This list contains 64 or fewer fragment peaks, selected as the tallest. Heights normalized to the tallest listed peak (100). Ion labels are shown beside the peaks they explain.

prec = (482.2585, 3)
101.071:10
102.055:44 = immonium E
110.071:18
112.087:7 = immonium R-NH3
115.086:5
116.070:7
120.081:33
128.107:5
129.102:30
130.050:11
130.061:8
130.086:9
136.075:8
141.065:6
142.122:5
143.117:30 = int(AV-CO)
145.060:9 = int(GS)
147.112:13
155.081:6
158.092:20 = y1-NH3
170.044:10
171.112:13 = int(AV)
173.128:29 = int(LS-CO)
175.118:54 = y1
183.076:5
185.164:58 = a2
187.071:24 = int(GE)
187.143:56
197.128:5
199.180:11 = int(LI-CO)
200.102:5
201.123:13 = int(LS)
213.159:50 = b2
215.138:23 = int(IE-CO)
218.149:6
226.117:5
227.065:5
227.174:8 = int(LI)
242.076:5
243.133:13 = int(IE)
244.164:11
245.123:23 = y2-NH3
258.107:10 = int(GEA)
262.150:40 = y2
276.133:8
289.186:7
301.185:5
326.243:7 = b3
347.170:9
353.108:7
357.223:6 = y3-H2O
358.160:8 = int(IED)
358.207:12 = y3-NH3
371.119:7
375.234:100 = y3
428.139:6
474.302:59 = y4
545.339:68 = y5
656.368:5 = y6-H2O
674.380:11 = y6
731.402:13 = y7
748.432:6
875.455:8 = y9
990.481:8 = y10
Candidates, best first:
1. VLIEDGSGEAVLSR: 0.99
Modified residues: none
Molecular formula: C61H105N17O23
Calculated mass: 1443.7569 Da
Cleavages seen: 11 of 13
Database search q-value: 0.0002
Taxon: Rattus norvegicus
Residues the ladder does not order: V1-L2, G6-S7

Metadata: Organism of origin: Rattus norvegicus. Conditions of this sample: method: nanoLC-MS/MS, data-dependent acquisition, label-free. The proteins had been digested by trypsin.